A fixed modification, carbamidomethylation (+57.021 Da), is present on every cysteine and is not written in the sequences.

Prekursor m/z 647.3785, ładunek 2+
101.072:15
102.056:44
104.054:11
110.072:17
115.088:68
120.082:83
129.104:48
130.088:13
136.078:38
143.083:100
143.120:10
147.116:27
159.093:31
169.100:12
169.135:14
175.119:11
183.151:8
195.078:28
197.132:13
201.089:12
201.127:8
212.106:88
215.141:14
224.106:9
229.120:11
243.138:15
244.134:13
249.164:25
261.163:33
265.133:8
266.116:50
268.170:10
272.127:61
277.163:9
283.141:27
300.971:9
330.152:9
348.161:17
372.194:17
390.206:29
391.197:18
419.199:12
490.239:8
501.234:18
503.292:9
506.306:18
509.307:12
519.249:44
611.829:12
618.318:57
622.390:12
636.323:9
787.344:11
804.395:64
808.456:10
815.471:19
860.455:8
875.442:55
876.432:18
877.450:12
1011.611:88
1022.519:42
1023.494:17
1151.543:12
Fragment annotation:
- y3+, 390.21
- y4+, 503.29
- y7+, 815.47
- y9+, 1011.61
- y9++, 506.31
- b2+, 212.11
- b3+, 283.14
- y1-H2O+, 129.10
- y1-NH3+, 130.09
- b2-NH3+, 195.08
- b3-H2O+, 265.13
- b3-NH3+, 266.12
- int. PVALQ, 509.31
- int. PVALQL, 622.39
- immonium Q, 101.07
- immonium W, 159.09
Top hit: NPAPVALQLWGK [0.65]
Neutral mass: 1292.742 Da

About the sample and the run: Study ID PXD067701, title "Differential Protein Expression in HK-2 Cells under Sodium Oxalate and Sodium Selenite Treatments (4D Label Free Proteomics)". The sample material stems from Homo sapiens. Experimental condition: strain: HK-2; material: cells. Proteolysis was carried out with trypsin. Precursors were fragmented using HCD; instrument: Q Exactive.